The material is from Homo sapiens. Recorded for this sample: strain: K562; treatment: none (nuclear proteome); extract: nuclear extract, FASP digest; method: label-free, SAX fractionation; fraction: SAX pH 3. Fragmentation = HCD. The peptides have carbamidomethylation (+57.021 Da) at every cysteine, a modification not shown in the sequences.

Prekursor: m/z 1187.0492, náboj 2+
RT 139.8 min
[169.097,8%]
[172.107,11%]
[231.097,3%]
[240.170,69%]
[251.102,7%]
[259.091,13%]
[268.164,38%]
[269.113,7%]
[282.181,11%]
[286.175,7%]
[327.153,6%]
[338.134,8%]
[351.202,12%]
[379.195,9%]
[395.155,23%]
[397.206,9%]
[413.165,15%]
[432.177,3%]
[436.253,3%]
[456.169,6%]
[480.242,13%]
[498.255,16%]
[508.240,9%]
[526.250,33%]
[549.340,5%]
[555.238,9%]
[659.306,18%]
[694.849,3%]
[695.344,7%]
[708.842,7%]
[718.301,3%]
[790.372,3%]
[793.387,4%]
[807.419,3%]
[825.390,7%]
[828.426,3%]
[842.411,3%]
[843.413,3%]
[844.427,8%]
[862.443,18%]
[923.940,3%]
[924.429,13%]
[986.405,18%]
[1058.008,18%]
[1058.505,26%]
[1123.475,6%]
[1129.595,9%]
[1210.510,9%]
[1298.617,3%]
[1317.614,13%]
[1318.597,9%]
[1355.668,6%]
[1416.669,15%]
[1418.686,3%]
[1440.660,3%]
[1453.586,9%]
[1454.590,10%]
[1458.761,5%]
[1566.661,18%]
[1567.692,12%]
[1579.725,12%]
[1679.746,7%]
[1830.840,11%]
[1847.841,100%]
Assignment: EEPGIPAILNESHPENDVYSY (prob. 0.99)
PTMs: none
Chemical formula: C105H153N25O38
Bond coverage: 11 of 20
Species: Homo sapiens
Neutral mass: 2372.084 Da
Stretches of unproven order: P3-G4, P6-A7, N10-E11, P14-V18, S20-Y21
Matched peaks:
[169.097,8%] [internal PA]
[172.107,11%] [none]
[231.097,3%] [a2]
[240.170,69%] [none]
[251.102,7%] [y2-H2O]
[259.091,13%] [b2]
[268.164,38%] [internal PGI]
[269.113,7%] [y2]
[282.181,11%] [internal IPA]
[286.175,7%] [none]
[327.153,6%] [none]
[338.134,8%] [b3-H2O]
[351.202,12%] [none]
[379.195,9%] [none]
[395.155,23%] [b4-H2O]
[397.206,9%] [internal EPGI]
[413.165,15%] [b4]
[432.177,3%] [y3]
[436.253,3%] [internal PGIPA]
[456.169,6%] [internal PEND]
[480.242,13%] [none]
[498.255,16%] [a5]
[508.240,9%] [b5-H2O]
[526.250,33%] [b5]
[549.340,5%] [internal PGIPAI]
[555.238,9%] [internal PENDV]
[659.306,18%] [none]
[694.849,3%] [none]
[695.344,7%] [none]
[708.842,7%] [none]
[718.301,3%] [y12-H2O^2+]
[790.372,3%] [none]
[793.387,4%] [none]
[807.419,3%] [b8]
[825.390,7%] [none]
[828.426,3%] [none]
[842.411,3%] [none]
[843.413,3%] [none]
[844.427,8%] [none]
[862.443,18%] [none]
[923.940,3%] [none]
[924.429,13%] [y16^2+]
[986.405,18%] [y8]
[1058.008,18%] [y19^2+]
[1058.505,26%] [y19^2+ iso1]
[1123.475,6%] [y9]
[1129.595,9%] [none]
[1210.510,9%] [y10]
[1298.617,3%] [none]
[1317.614,13%] [none]
[1318.597,9%] [none]
[1355.668,6%] [none]
[1416.669,15%] [none]
[1418.686,3%] [none]
[1440.660,3%] [none]
[1453.586,9%] [y12]
[1454.590,10%] [y12 iso1]
[1458.761,5%] [none]
[1566.661,18%] [y13]
[1567.692,12%] [none]
[1579.725,12%] [none]
[1679.746,7%] [y14]
[1830.840,11%] [y16-NH3]
[1847.841,100%] [y16]